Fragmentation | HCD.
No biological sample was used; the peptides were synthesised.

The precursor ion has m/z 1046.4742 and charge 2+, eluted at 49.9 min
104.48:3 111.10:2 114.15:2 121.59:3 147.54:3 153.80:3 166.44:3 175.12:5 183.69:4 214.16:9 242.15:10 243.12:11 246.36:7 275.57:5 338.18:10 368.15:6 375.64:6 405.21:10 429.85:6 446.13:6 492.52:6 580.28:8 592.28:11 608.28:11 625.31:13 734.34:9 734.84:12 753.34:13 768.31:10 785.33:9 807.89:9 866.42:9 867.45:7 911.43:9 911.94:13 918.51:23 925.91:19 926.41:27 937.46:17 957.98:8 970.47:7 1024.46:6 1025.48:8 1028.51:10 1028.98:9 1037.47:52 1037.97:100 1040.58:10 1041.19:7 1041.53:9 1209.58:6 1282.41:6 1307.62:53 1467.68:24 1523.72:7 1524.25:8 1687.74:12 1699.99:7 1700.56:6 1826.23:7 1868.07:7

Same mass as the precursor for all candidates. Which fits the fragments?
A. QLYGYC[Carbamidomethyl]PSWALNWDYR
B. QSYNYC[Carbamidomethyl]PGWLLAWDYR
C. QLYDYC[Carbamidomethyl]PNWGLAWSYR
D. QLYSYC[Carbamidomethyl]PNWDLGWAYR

(A)

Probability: 99%
Peaks accounted for: 175.12 y1, 214.16 a2, 242.15 b2, 338.18 y2, 405.21 b3, 608.28 b5-NH3, 625.31 b5, 734.34 y11++, 734.84 y11++ 13C, 753.34 y5, 768.31 b6-NH3, 785.33 b6, 866.42 y6, 925.91 y14++, 926.41 y14++ 13C, 937.46 y7, 1037.47 precursor-H2O++, 1037.97 precursor-NH3++, 1307.62 y10, 1467.68 y11, 1687.74 y13